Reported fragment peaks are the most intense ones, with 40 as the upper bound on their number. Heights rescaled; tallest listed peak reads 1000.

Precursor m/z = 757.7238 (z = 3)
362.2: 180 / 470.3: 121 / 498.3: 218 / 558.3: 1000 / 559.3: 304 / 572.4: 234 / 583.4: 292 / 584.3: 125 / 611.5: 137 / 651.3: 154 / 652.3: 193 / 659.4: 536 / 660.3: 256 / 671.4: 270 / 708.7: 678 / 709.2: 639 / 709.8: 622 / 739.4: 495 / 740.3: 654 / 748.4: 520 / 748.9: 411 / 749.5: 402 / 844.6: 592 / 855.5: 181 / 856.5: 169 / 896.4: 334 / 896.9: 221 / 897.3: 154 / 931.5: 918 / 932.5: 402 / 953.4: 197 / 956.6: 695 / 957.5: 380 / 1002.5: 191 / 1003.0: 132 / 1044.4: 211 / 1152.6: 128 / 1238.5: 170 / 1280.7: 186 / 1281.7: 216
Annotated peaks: y9++ at 558.3; y15++ at 896.4; y16++ +I at 953.4; y17++ +V at 1002.5; y11-H2O++ at 671.4
First choice: APVVISESEEDEDRVAITRR
Conf.: 60%
Not ruled out: another sequence or form [40%]
Neutral mass: 2270.150 Da

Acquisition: Species of origin: Saccharomyces cerevisiae. The protease here was trypsin. Acquired on Orbitrap Eclipse. Fragment m/z values are accurate only to about 0.5.